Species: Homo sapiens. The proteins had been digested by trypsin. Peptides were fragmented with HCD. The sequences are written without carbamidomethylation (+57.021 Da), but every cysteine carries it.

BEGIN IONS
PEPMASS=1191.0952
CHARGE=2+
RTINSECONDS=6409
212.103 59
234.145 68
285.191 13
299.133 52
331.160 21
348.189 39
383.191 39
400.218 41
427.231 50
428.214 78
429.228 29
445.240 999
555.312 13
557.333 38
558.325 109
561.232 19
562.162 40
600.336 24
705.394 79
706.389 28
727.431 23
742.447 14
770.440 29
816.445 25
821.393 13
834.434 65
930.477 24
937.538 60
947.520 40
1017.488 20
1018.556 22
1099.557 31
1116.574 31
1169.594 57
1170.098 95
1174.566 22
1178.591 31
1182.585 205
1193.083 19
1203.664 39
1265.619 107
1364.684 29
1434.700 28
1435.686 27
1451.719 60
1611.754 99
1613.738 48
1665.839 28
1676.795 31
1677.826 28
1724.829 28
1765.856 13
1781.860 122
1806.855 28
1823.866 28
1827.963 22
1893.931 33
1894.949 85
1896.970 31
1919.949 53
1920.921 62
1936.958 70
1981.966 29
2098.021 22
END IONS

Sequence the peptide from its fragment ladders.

The neutral mass calculated from the precursor m/z 1191.0952 and charge 2+ is 2380.176 Da.

The y ions, taken from the C-terminus, build up from water plus a proton (19.018):
y2 234.145: +215.127 = a gap that may be K + S (this step gives no order)
y3 348.189: +114.044 = N
y4 445.240: +97.051 = P
y5 558.325: +113.085 = L/I
y6 705.394: +147.069 = F
y7 834.434: +129.040 = E
y8 947.520: +113.086 = L/I
y9 1018.556: +71.036 = A
y10 1178.591: +160.035 = C(+57.02)
y11 1265.619: +87.028 = S
y12 1364.684: +99.065 = V
y13 1451.719: +87.035 = S
y14 1611.754: +160.035 = C(+57.02)
y15 1724.829: +113.075 = L/I
y16 1781.860: +57.031 = G
y17 1894.949: +113.089 = L/I
y18 1981.966: +87.017 = S
The whole peptide (MH+) lies 399.22 above the last y ion, matching an unread stretch

b ladder, read from the N-terminal end, beginning with a proton (1.007):
b2 285.191: +284.184 = a gap that may be K + R (this step gives no order)
b3 400.218: +115.027 = D
b5 600.336: +200.118 = a gap that may be L/I + S, or T + V (this step gives no order)
b7 770.440: +170.104 = a gap that may be A + V, or G + L/I (this step gives no order)
b8 930.477: +160.037 = C(+57.02)
b(n) 1116.574: +186.097 = a gap that may be W, or S + V (this step gives no order)
b(n) 1676.795: +560.221 = an unread stretch
b(n) 1823.866: +147.071 = F
b(n) 1936.958: +113.092 = L/I

The steps fix (284.184 Da)DSLGLCSVSCALEFLPN(215.127 Da), where a mass stands for residues that they leave open. L is written for L/I.

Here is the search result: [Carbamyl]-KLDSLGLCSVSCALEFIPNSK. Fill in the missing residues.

[Carbamyl]-KL weighs 284.185, for the gap of 284.184.
SK weighs 215.127, for the gap of 215.127.
Total: 2380.177 Da calculated, 2380.176 Da from the precursor.

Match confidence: 0.99
Peak annotations: 212.10 internal PN, 234.15 y2, 285.19 b2, 299.13 internal PNS, 331.16 y3-NH3, 348.19 y3, 383.19 b3-NH3, 400.22 b3, 427.23 y4-H2O, 428.21 y4-NH3, 445.24 y4, 558.33 y5, 600.34 b5, 705.39 y6, 742.45 a7, 770.44 b7, 834.43 y7, 930.48 b8, 947.52 y8, 1017.49 b9, 1018.56 y9, 1099.56 b10-NH3, 1116.57 b10, 1178.59 y10, 1182.59 precursor-NH3++, 1265.62 y11, 1364.68 y12, 1434.70 y13-NH3, 1451.72 y13, 1611.75 y14, 1676.80 b15, 1724.83 y15, 1781.86 y16, 1806.86 b16-NH3, 1823.87 b16, 1894.95 y17, 1919.95 b17-NH3, 1936.96 b17, 1981.97 y18